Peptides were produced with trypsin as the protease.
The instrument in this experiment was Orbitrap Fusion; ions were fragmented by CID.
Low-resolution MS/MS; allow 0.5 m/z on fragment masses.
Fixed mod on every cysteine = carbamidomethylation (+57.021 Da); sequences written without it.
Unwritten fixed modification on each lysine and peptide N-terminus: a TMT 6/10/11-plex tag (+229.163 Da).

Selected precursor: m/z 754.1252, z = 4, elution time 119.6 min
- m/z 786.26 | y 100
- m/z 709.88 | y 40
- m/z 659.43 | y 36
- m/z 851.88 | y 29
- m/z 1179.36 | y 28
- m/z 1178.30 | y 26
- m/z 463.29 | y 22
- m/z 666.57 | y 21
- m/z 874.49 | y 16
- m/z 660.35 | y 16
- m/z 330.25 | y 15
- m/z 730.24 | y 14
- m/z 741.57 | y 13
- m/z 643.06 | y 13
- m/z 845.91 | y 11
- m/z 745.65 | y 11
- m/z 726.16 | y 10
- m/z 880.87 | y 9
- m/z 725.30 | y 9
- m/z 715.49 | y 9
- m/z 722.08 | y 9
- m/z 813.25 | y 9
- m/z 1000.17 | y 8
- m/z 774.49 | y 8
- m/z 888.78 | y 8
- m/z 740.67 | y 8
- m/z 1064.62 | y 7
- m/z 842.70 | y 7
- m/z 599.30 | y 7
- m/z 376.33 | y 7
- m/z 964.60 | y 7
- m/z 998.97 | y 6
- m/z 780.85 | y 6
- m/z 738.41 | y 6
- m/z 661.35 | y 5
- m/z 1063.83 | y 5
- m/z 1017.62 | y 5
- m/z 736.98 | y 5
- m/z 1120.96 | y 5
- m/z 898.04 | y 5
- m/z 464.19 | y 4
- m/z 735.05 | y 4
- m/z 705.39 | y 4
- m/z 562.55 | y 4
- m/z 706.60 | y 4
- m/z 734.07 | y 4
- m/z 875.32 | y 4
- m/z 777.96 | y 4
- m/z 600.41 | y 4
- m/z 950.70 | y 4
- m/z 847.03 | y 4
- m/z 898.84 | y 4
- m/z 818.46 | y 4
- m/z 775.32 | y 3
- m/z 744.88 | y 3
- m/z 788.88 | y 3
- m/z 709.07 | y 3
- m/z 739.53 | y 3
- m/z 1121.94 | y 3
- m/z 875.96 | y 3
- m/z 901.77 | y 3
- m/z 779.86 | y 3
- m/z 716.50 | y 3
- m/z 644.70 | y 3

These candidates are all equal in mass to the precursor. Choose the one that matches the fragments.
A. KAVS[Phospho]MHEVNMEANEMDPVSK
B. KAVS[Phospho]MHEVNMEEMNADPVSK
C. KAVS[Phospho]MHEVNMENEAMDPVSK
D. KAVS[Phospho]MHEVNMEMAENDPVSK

D = KAVS[Phospho]MHEVNMEMAENDPVSK.

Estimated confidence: secure, 99%
Fragment matches:
376.33  y1
463.29  y2
464.19  y2 iso1
562.55  y3
659.43  y4
660.35  y4 iso1
666.57  b13^3+ or y10-17^2+
774.49  y5
775.32  y5 iso1
786.26  y18^3+
898.04  b11^2+
998.97  b13^2+
1017.62  y7